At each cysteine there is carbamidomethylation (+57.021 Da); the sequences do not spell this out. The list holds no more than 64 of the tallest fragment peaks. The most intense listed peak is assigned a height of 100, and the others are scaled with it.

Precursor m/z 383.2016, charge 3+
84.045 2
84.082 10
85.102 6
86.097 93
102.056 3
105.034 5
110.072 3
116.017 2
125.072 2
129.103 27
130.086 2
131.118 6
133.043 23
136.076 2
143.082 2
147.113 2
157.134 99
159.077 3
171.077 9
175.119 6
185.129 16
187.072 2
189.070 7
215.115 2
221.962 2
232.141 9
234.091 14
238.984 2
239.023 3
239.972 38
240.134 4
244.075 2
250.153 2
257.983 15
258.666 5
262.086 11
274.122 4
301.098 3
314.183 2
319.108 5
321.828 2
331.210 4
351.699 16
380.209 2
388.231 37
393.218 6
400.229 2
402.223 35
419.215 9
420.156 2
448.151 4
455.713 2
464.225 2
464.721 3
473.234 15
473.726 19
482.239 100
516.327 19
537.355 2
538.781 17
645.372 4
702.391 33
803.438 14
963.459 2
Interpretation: ALCTGEKGVGR
Match confidence: high
PTMs: only the fixed ones
Elemental formula: C46H82N16O16S
Calculated monoisotopic mass: 1146.5815 Da
Backbone bonds with an ion: 10 of 10
Order not shown by the fragments: none
Peak assignments:
84.045 Imm-E-H2O
84.082 Imm-K-NH3
86.097 Imm-L/I
102.056 Imm-E
133.043 Imm-C(cam)
157.134 a2
159.077 TG internal
175.119 y1
185.129 b2
187.072 GE internal
215.115 y2-NH3
232.141 y2
234.091 CT-CO internal
244.075 CT-H2O internal
250.153 y5-NH3 2+
258.666 y5 2+
262.086 CT internal
274.122 LC internal
301.098 CTG-H2O internal
314.183 y3-NH3
319.108 CTG internal
321.828 y9 3+
331.210 y3
351.699 y7 2+
388.231 y4
393.218 y8-H2O 2+
402.223 y8 2+
448.151 CTGE internal
473.234 y9-H2O 2+
473.726 y9-NH3 2+
482.239 y9 2+
516.327 y5
538.781 y10 2+
645.372 y6
702.391 y7
803.438 y8

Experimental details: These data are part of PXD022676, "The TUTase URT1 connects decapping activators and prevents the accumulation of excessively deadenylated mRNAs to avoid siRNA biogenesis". organism=Nicotiana tabacum. The sample: material: leaves; treatment: formaldehyde crosslinking; extract: anti-myc immunoprecipitation. Spectra were acquired on Q Exactive.